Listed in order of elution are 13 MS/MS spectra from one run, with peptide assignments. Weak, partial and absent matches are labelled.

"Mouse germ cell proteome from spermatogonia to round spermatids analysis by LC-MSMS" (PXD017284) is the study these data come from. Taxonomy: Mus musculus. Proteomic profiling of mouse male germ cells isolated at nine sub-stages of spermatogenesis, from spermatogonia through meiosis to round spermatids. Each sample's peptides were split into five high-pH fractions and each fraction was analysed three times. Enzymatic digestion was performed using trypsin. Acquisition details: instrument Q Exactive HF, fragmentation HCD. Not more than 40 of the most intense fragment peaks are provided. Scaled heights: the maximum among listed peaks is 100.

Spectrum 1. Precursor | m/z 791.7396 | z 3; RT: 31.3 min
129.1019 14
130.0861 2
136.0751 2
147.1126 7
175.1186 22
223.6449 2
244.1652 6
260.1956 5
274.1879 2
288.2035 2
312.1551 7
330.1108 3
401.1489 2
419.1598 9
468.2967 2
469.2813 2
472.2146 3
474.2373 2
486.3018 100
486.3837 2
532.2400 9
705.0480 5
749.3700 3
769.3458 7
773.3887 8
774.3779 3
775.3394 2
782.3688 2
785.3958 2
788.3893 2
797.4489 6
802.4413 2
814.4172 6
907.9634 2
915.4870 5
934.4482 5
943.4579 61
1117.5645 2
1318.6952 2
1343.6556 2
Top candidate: EEGRAPEQRPAPNAAPVDPTLR via the M+2 peak
Certainty: high, 90%
Also possible: none
From protein: Parafibromin (Cdc73, Q8JZM7); Residues: 260-281; Order not fixed by the main ion series: G3-R4, A5-E7, Q8-A15, P16-D18, P19-T20
Peak identities: 486.3018 [y4], 943.4579 [b18++], 175.1186 [y1], 769.3458 [b7], 312.1551 [internal PVD], 797.4489 [y7], 934.4482 [b18-H2O++], 705.0480 [y20+++], 472.2146 [b4], 288.2035 [y2], 785.3958 [prec-NH3+++], 468.2967 [y4-H2O]

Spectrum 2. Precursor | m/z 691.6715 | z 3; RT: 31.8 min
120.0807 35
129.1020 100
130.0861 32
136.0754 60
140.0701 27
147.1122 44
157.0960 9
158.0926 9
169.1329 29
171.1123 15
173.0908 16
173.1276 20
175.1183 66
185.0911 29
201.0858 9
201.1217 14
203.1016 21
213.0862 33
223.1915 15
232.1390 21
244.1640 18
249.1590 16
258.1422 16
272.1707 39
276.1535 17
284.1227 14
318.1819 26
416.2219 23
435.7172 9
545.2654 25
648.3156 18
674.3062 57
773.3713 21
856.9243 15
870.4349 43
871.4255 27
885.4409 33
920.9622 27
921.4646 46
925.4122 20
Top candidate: ETAGSTNSRPSIPVEESPGR via the M+2 peak
Certainty: very high, 99%
Also possible: none
From protein: Metal transporter CNNM3 (Cnnm3, Q32NY4); Residues: 690-709; Order not fixed by the main ion series: E1-T2, S5-I12, S17-P18
Peak identities: 175.1183 [y1], 674.3062 [y6], 921.4646 [y18++ isotope], 870.4349 [y8], 885.4409 [y17++], 213.0862 [b2-H2O], 920.9622 [y18++], 545.2654 [y5], 416.2219 [y4], 232.1390 [y2], 773.3713 [y7], 203.1016 [a2], 856.9243 [y16++], 284.1227 [b3-H2O], 435.7172 [y8++], 158.0926 [y1-NH3]

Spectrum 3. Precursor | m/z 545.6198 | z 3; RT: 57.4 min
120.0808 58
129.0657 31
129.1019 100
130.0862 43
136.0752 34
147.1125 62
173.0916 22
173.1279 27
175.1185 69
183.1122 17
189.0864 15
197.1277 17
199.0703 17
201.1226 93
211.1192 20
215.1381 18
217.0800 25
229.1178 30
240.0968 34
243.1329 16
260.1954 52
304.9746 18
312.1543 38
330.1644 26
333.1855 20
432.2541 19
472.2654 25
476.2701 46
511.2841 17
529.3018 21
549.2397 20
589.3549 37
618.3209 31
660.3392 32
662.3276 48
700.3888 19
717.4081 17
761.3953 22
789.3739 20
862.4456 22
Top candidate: KAIESMEQQLSELK via the M+1 peak
Certainty: very high, 99%
Also possible: none
From protein: Nucleoprotein TPR (Tpr, F6ZDS4); Residues: 1098-1111; Order not fixed by the main ion series: K1-S5, S11-E12
Peak identities: 129.1019 [y1-H2O], 147.1125 [y1], 260.1954 [y2], 476.2701 [y4], 130.0862 [y1-NH3], 312.1543 [internal IES-H2O], 589.3549 [y5], 660.3392 [b6], 330.1644 [internal IES], 529.3018 [b5], 789.3739 [b7], 700.3888 [y6-NH3], 511.2841 [b5-H2O], 717.4081 [y6], 183.1122 [b2-NH3]

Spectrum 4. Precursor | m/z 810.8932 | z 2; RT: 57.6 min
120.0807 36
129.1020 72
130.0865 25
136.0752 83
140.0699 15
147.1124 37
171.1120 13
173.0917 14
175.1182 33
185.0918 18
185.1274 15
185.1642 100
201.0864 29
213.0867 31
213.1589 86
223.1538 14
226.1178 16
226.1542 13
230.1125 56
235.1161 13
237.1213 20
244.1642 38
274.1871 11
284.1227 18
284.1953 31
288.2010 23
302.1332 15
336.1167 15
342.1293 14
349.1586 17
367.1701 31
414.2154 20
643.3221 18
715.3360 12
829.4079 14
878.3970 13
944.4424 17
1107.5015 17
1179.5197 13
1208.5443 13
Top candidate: VLAETYDSVYLHPN
Certainty: very high, 99%
Also possible: none
From protein: Protein deacetylase HDAC6 (Hdac6, Q9Z2V5); Residues: 165-178; Order not fixed by the main ion series: V1-L2, S8-V9, Y10-L11, P13-N14
Peak identities: 185.1642 [a2], 213.1589 [b2], 136.0752 [immonium Y], 230.1125 [y2], 213.0867 [y2-NH3], 284.1953 [b3], 367.1701 [y3], 201.0864 [internal AE], 643.3221 [y5], 284.1227 [internal AET-H2O], 944.4424 [y8], 349.1586 [y3-H2O], 1107.5015 [y9], 185.1274 [internal LA], 302.1332 [internal AET], 173.0917 [internal AE-CO], 829.4079 [y7], 1208.5443 [y10], 235.1161 [internal HP]

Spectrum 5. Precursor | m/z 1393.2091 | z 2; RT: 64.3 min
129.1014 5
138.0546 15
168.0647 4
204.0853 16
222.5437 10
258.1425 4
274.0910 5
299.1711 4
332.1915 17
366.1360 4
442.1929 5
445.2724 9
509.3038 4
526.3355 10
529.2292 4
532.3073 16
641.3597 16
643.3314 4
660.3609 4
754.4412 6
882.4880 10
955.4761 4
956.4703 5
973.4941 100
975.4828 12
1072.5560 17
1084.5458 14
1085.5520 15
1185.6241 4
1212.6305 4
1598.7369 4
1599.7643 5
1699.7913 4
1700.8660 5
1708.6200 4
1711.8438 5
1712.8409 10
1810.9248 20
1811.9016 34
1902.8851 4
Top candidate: KGLQVDLQSDGAAAEDIVPSEQSLGQK via the M+2 peak
Certainty: very high, 99%
Also possible: none
From protein: DNA replication licensing factor MCM4 (Mcm4, P49717); Residues: 122-148; Order not fixed by the main ion series: K1-V5, S9-D10, G11-A12, A13-D16, P19-E21, G25-K27
Peak identities: 973.4941 [y9], 1810.9248 [b18], 1072.5560 [y10], 332.1915 [y3], 532.3073 [y5], 641.3597 [b6], 1085.5520 [b10 isotope], 1084.5458 [b10], 882.4880 [b8], 526.3355 [b5], 1712.8409 [b17 isotope], 445.2724 [y4], 754.4412 [b7], 442.1929 [internal PSEQ], 956.4703 [y9-NH3], 129.1014 [y1-H2O], 1711.8438 [b17], 1185.6241 [y11], 509.3038 [b5-NH3], 1212.6305 [b12], 955.4761 [y9-H2O], 1598.7369 [b16], 299.1711 [internal GLQ], 643.3314 [y6-NH3], 258.1425 [y2-NH3], 660.3609 [y6]

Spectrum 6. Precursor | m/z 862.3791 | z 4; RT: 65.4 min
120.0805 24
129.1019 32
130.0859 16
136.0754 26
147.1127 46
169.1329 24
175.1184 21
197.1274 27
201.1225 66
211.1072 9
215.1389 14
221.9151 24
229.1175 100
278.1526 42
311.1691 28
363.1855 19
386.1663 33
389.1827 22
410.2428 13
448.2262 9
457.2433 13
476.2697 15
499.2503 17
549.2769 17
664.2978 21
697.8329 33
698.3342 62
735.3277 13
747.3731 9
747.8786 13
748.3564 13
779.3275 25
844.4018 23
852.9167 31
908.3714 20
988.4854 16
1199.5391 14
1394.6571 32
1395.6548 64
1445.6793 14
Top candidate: ITQNPVIN(deam)GNVTLSDGHSNAEEDMEDDTSWR via the M+1 peak
Certainty: low, 60%
Also possible: ITQNPVINGN(deam)VTLSDGHSNAEEDMEDDTSWR via the M+1 peak [very low, 10%]; ITQNPVINGNVTLSDGHSN(deam)AEEDMEDDTSWR via the M+1 peak [very low, 10%]
From protein: Ubiquitin carboxyl-terminal hydrolase 7 (Usp7, Q6A4J8); Residues: 37-67
Peak identities (top candidate): 197.1274 [b2-H2O], 779.3275 [y6], 664.2978 [y5], 175.1184 [y1], 908.3714 [y7], 549.2769 [y4], 215.1389 [b2], 457.2433 [b4], 448.2262 [y3]

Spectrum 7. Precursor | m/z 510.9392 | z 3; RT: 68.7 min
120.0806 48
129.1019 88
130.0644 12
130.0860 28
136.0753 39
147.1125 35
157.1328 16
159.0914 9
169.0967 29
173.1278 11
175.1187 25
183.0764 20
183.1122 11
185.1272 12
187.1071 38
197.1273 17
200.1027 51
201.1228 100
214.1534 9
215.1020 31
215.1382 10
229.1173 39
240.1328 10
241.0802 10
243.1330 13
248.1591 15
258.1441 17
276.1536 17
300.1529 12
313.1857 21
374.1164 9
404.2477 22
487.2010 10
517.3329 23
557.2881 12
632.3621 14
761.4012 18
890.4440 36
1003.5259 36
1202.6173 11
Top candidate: VDIAQLEEDLKEK via the M+1 peak
Certainty: very high, 99%
Also possible: none
From protein: Hyaluronan mediated motility receptor (Hmmr, Q00547); Residues: 253-265; Order not fixed by the main ion series: V1-D2, A4-Q5
Peak identities: 129.1019 [y1-H2O], 187.1071 [a2], 890.4440 [y7], 1003.5259 [y8], 147.1125 [y1], 215.1020 [b2], 130.0860 [y1-NH3], 517.3329 [y4], 404.2477 [y3], 313.1857 [internal IAQ], 761.4012 [y6], 276.1536 [y2], 258.1441 [y2-H2O], 632.3621 [y5], 300.1529 [internal DIA], 557.2881 [y9-H2O++], 1202.6173 [y10], 487.2010 [internal LEED], 374.1164 [internal EED]

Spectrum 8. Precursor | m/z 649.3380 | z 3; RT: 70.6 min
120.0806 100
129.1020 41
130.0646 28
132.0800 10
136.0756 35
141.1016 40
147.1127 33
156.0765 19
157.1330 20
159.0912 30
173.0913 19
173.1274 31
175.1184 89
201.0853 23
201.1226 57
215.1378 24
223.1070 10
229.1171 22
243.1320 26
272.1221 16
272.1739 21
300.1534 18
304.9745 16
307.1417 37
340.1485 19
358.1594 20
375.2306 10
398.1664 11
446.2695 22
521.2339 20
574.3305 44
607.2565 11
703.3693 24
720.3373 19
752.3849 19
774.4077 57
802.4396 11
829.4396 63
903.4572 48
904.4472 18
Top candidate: EAAIQGSLASLEAEQASIR via the M+2 peak
Certainty: very high, 99%
Also possible: none
From protein: FYVE and coiled-coil domain-containing protein 1 (Fyco1, Q8VDC1); Residues: 617-635; Order not fixed by the main ion series: E1-A2, I4-L11, S17-I18
Peak identities: 175.1184 [y1], 774.4077 [y7], 903.4572 [y8], 574.3305 [y5], 703.3693 [y6], 201.0853 [b2], 446.2695 [y4], 173.0913 [a2], 752.3849 [b8-H2O], 272.1221 [b3], 375.2306 [y3]

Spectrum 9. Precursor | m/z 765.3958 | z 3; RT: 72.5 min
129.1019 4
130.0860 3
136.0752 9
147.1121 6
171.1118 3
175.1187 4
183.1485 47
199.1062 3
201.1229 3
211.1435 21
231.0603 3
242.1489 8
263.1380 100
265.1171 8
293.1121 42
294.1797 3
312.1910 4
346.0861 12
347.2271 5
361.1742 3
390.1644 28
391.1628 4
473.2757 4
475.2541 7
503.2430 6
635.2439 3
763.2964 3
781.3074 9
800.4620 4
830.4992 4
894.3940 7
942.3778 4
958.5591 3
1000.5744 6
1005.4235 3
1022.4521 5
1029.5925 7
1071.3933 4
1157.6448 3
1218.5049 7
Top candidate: QHEEQELQLQAQLQELSLK via the M+2 peak
Certainty: very high, 99%
Also possible: none
From protein: Golgin subfamily A member 4 (Golga4, Q91VW5); Residues: 1417-1435; Order not fixed by the main ion series: Q1-E6, L13-L16, S17-L18
Peak identities: 781.3074 [b6], 1029.5925 [y9], 894.3940 [b7], 147.1121 [y1], 347.2271 [y3], 1022.4521 [b8], 830.4992 [y7], 129.1019 [y1-H2O], 391.1628 [b6++], 763.2964 [b6-H2O], 1005.4235 [b8-NH3], 130.0860 [y1-NH3], 1157.6448 [y10], 958.5591 [y8], 635.2439 [b5-NH3]

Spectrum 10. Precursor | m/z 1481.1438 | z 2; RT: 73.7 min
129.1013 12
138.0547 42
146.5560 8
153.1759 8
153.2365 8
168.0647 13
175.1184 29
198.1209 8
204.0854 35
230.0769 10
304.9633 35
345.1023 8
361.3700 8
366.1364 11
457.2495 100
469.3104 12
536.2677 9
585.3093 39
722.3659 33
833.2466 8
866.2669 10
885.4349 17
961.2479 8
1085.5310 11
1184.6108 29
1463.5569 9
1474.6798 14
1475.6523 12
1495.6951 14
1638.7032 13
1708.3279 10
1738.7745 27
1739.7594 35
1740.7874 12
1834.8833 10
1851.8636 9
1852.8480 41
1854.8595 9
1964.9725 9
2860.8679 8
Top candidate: NDDYDNEEILTYEEMSLYHQPANR via the M+2 peak
Certainty: high, 90%
Also possible: none
From protein: Protein PALS1 (Pals1, Q9JLB2); Residues: 455-478; Order not fixed by the main ion series: N1-D2, Y4-E7, T11-Y12, E13-M15, S16-L17, P21-N23
Peak identities: 457.2495 [y4], 585.3093 [y5], 722.3659 [y6], 175.1184 [y1], 1738.7745 [y14], 885.4349 [y7], 1474.6798 [y12], 1085.5310 [y9], 230.0769 [b2], 866.2669 [b7], 1851.8636 [y15], 1964.9725 [y16], 345.1023 [b3]

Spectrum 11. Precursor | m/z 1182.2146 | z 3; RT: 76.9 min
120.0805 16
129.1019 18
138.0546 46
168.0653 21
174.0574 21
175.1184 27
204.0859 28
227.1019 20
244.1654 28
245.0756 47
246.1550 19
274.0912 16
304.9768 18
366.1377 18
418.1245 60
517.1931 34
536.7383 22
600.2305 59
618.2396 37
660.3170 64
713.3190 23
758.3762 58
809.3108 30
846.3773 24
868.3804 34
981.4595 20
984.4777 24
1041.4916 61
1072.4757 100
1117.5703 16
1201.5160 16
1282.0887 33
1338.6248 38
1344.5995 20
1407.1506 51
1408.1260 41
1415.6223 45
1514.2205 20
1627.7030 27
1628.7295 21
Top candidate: unknown

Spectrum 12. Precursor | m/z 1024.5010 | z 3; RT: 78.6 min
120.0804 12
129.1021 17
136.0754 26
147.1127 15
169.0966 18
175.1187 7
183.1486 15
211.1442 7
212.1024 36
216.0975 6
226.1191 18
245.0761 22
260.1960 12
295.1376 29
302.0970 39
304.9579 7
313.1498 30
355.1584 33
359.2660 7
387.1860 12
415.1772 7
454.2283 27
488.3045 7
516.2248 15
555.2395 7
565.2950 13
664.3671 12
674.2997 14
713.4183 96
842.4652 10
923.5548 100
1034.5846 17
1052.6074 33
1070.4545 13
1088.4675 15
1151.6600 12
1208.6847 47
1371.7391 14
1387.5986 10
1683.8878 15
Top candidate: DEGLTN(deam)GGTLEPAMPNTYGVEPLPQEVLK via the M+1 peak
Certainty: high, 90%
Also possible: none
From protein: DNA replication licensing factor MCM2 (Mcm2, P97310); Residues: 693-721; Order not fixed by the main ion series: D1-E2, N6-E11, P12-M14, P15-T17, P22-L23, P24-Q25
Peak identities: 923.5548 [y8], 713.4183 [y6], 1208.6847 [y11], 302.0970 [b3], 212.1024 [internal PN], 355.1584 [internal PQE], 1052.6074 [y9], 313.1498 [internal PNT], 295.1376 [internal PNT-H2O], 454.2283 [internal PQEV], 136.0754 [immonium Y], 245.0761 [b2], 169.0966 [internal PA], 226.1191 [internal PQ], 129.1021 [y1-H2O], 1034.5846 [y9-H2O], 1088.4675 [b11], 183.1486 [internal PL-CO], 516.2248 [b5], 1683.8878 [y15], 147.1127 [y1], 1371.7391 [y12], 1070.4545 [b11-H2O], 565.2950 [internal PLPQE], 664.3671 [internal PLPQEV], 260.1960 [y2], 1151.6600 [y10], 387.1860 [a4], 1387.5986 [b14], 488.3045 [y4], 211.1442 [internal PL], 359.2660 [y3], 415.1772 [b4], 216.0975 [internal NT]

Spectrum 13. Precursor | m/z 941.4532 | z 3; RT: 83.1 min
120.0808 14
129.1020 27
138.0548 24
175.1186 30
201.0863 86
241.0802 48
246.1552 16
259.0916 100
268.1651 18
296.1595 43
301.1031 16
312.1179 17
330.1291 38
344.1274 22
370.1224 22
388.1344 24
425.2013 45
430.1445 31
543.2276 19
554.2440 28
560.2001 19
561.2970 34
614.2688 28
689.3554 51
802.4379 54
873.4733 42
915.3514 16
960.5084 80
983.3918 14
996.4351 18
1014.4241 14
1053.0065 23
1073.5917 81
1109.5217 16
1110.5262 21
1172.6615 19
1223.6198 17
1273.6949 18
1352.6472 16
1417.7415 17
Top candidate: QLAEEEPM(ox)DTDQGSTVLSAIQSEVAR via the M+2 peak
Certainty: moderate, 75%
Also possible: Q(deam)LAEEEPM(ox)DTDQGSTVLSAIQSEVAR via the M+1 peak [very low, 10%]
From protein: Ubiquitin carboxyl-terminal hydrolase isozyme L5 (Uchl5, Q9WUP7); Residues: 241-266
Peak identities (top candidate): 259.0916 [internal EE], 201.0863 [internal AE], 1073.5917 [y10], 960.5084 [y9], 802.4379 [y7], 689.3554 [y6], 241.0802 [internal EE-H2O], 425.2013 [b4-NH3], 296.1595 [b3-NH3], 873.4733 [y8], 330.1291 [internal AEE], 561.2970 [y5], 175.1186 [y1], 554.2440 [b5-NH3], 388.1344 [internal EEE], 370.1224 [internal EEE-H2O], 1172.6615 [y11], 1273.6949 [y12], 312.1179 [internal AEE-H2O], 246.1552 [y2]